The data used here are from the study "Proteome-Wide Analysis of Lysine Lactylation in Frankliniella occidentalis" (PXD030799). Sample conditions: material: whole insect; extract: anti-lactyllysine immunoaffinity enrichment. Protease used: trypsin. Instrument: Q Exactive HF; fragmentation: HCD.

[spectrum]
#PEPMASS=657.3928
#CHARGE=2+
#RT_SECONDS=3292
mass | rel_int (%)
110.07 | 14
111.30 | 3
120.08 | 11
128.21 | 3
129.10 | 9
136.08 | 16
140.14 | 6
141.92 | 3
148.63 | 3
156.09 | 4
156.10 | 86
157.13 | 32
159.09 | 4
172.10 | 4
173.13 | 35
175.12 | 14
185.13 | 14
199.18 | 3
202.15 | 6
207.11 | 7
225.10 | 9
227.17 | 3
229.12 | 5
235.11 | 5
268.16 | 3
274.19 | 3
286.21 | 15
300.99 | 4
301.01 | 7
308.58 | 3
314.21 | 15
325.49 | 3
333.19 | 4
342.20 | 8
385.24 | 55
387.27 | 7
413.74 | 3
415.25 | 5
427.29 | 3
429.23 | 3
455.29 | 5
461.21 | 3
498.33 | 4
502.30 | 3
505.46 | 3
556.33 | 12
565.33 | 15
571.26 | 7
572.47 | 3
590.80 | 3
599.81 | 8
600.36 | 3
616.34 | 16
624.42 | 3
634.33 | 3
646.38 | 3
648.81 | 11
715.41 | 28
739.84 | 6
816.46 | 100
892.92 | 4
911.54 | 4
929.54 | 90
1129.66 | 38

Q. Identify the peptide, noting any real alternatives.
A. AIK[+72.0211]LTVNDLVR - fairly high, 90%

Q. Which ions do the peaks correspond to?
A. {"y1+": 175.12, "y2+": 274.19, "y3+": 387.27, "y4+": 502.30, "y5+": 616.34, "y6+": 715.41, "y7+": 816.46, "y8+": 929.54, "y9+": 1129.66, "y9++": 565.33, "b2+": 185.13, "b3+": 385.24, "b4+": 498.33, "y8-H2O+": 911.54, "y9-H2O++": 556.33, "a2+": 157.13, "int(DL)": 229.12, "int(IK[+72.0211]-CO)": 286.21, "int(IK[+72.0211])": 314.21, "int(K[+72.0211]LT)": 415.25, "int(IK[+72.0211]L)": 427.29}

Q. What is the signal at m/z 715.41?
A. The ion y6+ gives the peak at m/z 715.41; it corresponds to the last 6 residues (VNDLVR), charge 1+.